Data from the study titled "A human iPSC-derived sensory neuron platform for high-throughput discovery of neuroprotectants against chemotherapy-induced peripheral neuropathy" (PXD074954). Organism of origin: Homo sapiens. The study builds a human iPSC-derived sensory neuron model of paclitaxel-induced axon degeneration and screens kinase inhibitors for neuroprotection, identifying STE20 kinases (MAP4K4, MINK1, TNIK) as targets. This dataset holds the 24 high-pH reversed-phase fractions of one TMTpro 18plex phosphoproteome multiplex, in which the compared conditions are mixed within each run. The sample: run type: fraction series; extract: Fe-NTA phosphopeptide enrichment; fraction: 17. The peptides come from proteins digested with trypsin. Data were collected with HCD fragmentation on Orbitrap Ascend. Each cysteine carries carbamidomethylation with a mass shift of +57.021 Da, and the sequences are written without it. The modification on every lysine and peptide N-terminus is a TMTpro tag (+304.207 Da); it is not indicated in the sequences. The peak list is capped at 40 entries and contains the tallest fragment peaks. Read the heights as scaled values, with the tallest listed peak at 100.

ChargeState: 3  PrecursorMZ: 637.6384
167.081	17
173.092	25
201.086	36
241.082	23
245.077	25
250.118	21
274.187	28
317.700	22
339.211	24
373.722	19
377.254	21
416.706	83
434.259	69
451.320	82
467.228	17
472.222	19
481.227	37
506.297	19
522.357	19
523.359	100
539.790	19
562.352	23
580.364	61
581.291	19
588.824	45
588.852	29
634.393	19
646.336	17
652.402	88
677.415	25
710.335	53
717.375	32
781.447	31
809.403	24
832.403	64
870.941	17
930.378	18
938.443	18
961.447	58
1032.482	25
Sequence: EM[Oxidation]EVEES[Phospho]PEK, 0.99
PTMs: oxidation on M2 and phosphorylation on S7 | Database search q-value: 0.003 | Organism: Homo sapiens | Precursor neutral mass: 1909.893 Da | Order taken from the database: E6-S7
Explained peaks: y(3)++ at 339.211, y(4)-H3PO4++ at 373.722, b(1)+ at 434.259, y(1)+ at 451.320, y(2)-H2O+ at 562.352, y(2)+ at 580.364, b(2)+ at 581.291, b(3)-CH4SO+ at 646.336, y(3)+ at 677.415, b(3)+ at 710.335, b(4)+ at 809.403, b(5)+ at 938.443